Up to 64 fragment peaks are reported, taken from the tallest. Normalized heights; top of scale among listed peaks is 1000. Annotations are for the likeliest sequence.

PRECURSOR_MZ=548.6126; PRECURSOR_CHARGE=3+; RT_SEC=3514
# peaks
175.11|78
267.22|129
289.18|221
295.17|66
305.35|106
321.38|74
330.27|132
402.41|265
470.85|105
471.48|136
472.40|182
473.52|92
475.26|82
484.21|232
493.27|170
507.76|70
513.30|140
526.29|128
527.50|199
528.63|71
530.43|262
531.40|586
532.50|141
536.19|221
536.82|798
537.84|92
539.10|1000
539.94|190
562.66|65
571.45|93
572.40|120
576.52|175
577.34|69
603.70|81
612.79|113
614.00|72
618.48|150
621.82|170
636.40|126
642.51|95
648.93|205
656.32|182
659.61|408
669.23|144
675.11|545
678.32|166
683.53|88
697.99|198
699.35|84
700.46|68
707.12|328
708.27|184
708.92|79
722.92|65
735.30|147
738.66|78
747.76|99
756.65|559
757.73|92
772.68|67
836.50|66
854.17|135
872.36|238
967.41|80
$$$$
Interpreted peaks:
175.11  y_1 +R
289.18  y_2 +N
402.41  y_3 +L
531.40  y_4 +E
659.61  y_5 +Q
330.27  y_5(2+)
772.68  y_6 +L
507.76  y_8(2+) +EL
572.40  y_9(2+) +E
636.40  y_10(2+) +Q
872.36  b_8
493.27  b_9(2+) +L
621.82  b_11(2+) +QE
678.32  b_12(2+) +L
513.30  y_4-18
642.51  y_5-17
484.21  b_5-17 or b_9-18(2+)
532.50  y_4 M+1
Sequence: EVGSQEELLQELNR
Estimated confidence: secure
Mods: none
Elemental formula: C68H114N20O27
Share of listed intensity explained: 30%
Cleavages seen: 9 of 13
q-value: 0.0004
From protein: Arginine repressor (argR, Q8A1A4)
Organism: Bacteroides thetaiotaomicron
Measured neutral mass: 1642.816 Da

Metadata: Source species: Bacteroides thetaiotaomicron. Bacteroides thetaiotaomicron strain 3731 was grown on seaweed-derived carrageenan or galactose as the sole carbon source, in triplicate. Soluble, secreted and membrane proteomes were enriched and analysed by LC-MS/MS to find proteins used in seaweed polysaccharide degradation. Conditions of this sample: strain: 3731. Enzyme: trypsin. Mass spectrometer LTQ Orbitrap Classic, fragmentation CID. Expect fragment mass errors of up to 0.5 m/z.